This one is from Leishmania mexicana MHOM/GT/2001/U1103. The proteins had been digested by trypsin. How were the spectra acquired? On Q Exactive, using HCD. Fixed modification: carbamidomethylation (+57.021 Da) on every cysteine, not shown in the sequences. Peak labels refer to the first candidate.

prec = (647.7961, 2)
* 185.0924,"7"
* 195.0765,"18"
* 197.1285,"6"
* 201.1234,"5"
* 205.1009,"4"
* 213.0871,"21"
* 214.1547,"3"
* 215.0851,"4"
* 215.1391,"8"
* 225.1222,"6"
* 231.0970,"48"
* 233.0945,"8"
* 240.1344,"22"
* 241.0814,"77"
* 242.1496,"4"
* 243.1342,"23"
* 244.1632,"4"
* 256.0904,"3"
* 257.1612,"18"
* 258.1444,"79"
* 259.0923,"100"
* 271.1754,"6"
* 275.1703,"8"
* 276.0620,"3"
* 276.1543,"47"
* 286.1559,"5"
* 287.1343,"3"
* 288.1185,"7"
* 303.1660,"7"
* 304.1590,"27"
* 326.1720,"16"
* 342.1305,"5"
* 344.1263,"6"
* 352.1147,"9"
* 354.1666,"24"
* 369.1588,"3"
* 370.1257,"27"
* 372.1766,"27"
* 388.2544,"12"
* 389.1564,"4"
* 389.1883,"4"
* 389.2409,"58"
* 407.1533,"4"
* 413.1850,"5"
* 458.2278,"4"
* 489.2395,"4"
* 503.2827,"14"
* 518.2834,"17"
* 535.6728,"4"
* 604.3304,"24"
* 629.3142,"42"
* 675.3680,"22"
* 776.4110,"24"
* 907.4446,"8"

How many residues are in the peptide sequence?
The peptide has 11 residues.

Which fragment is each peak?
y2 (275.1703) | y3 (388.2544) | y4 (503.2827) | y5 (604.3304) | y6 (675.3680) | y7 (776.4110) | y8 (907.4446) | b2 (259.0923) | y2-H2O (257.1612) | y2-NH3 (258.1444) | b2-H2O (241.0814) | b3-H2O (370.1257) | a2 (231.0970) | internal MT-CO (205.1009) | internal LQ-CO (214.1547) | internal MT-H2O (215.0851) | internal MT (233.0945) | internal LQ (242.1496) | internal ATD (288.1185)

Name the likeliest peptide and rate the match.
EEEMTATDLQK - 0.99